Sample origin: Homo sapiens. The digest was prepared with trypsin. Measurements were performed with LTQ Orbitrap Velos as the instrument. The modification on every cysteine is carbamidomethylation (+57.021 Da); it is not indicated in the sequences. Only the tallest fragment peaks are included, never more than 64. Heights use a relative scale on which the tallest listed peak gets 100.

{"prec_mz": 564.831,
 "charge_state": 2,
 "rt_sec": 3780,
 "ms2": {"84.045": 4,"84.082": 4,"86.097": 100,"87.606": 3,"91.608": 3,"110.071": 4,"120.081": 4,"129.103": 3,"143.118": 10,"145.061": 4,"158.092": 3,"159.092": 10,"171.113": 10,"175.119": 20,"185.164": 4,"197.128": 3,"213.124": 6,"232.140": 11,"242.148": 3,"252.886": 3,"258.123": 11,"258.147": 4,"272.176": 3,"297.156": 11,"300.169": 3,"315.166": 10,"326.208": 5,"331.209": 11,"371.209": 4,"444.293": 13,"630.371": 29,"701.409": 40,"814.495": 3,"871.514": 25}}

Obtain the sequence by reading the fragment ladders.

Precursor m/z 564.831, charge 2+, neutral mass 1127.647 Da.

The y ions, taken from the C-terminus, build up from water plus a proton (19.018):
y1 175.119: +156.101 = R
y2 232.140: +57.021 = G
y3 331.209: +99.069 = V
y4 444.293: +113.084 = L/I
y5 630.371: +186.078 = W
y6 701.409: +71.038 = A
y7 814.495: +113.086 = L/I
y8 871.514: +57.019 = G
Whole peptide (MH+) minus the last y ion: 257.14 = possibly E + K, or R + T (order not shown)

b ladder, read from the N-terminal end, beginning with a proton (1.007):
b2 145.061: +144.054 = possibly G + S (order not shown)
b3 258.147: +113.086 = L/I
b4 315.166: +57.019 = G

What the steps support is [gap 144.054]LGLAWLVGR; they leave the rest open. Mass does not tell L from I, so L stands for either.

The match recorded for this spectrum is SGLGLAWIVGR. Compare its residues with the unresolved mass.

144.054 = SG (calculated 144.053)
The whole peptide comes to 1127.645 Da, against 1127.647 measured.

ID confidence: firm
Fragment annotation: 86.097 -> imm L/I; 701.409 -> y6+; 630.371 -> y5+; 871.514 -> y8+; 175.119 -> y1+; 444.293 -> y4+; 331.209 -> y3+; 232.140 -> y2+; 258.123 -> internal AW; 297.156 -> b4-H2O+; 143.118 -> internal GL-CO; 315.166 -> b4+; 159.092 -> imm W; 171.113 -> internal GL; 371.209 -> internal LAW; 145.061 -> b2+; 258.147 -> b3+; 814.495 -> y7+; 272.176 -> internal WI-CO; 158.092 -> y1-NH3+; 300.169 -> internal WI; 242.148 -> internal GLA